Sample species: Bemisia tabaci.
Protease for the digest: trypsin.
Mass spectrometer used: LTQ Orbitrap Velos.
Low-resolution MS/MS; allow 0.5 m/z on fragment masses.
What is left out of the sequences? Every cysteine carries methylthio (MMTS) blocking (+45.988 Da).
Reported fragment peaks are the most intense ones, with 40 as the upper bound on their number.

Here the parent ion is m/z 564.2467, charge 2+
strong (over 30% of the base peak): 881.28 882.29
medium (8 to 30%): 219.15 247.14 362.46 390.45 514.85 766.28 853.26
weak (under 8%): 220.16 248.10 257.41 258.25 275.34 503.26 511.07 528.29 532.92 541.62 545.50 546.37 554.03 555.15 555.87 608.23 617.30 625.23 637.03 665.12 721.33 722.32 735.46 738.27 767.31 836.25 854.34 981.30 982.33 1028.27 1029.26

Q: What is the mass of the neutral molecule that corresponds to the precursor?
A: From (m/z − 1.00728) × 2 we get 1126.479 Da.

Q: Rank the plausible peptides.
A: VFDCNLDQK
Confidence in the match: 0.99

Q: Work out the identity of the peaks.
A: 881.28 is y7, 882.29 is y7 isotope, 219.15 is a2, 766.28 is y6, 514.85 is y8^2, 853.26 is b7, 247.14 is b2, 617.30 is y5, 1028.27 is y8, 767.31 is y6 isotope, 555.15 is precursor-H2O^2, 721.33 is b6-NH3, 854.34 is b7 isotope, 275.34 is y2, 738.27 is b6, 1029.26 is y8 isotope, 503.26 is y4, 258.25 is y2-NH3, 981.30 is b8, 836.25 is b7-NH3, 722.32 is b6-NH3 isotope, 625.23 is b5, 982.33 is b8 isotope

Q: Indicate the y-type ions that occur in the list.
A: y2, y4, y5, y6, y7 and y8.